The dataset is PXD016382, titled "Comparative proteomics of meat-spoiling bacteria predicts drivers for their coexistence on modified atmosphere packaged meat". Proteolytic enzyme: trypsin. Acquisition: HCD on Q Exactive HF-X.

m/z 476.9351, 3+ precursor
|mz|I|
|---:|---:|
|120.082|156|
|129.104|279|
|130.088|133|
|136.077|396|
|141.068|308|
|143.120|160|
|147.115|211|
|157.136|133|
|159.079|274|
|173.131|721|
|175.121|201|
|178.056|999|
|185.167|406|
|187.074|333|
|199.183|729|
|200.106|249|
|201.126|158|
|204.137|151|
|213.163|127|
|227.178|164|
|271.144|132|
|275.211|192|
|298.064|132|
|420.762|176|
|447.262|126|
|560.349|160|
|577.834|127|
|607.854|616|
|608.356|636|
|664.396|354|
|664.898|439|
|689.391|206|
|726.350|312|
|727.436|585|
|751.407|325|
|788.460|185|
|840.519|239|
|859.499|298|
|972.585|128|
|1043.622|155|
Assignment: ADAQALAVELGDKK
Chance of being right: 99%
Modifications: none
Precursor error: +15.0 ppm
Share of listed intensity explained: 25%
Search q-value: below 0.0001
Assignments: [(129.104, "y1-H2O"), (130.088, "y1-NH3"), (147.115, "y1"), (159.079, "a2"), (187.074, "b2"), (271.144, "internal-AQA"), (275.211, "y2"), (447.262, "y4"), (560.349, "y5"), (577.834, "y11-NH3++"), (689.391, "y6"), (788.460, "y7"), (859.499, "y8"), (972.585, "y9"), (1043.622, "y10")]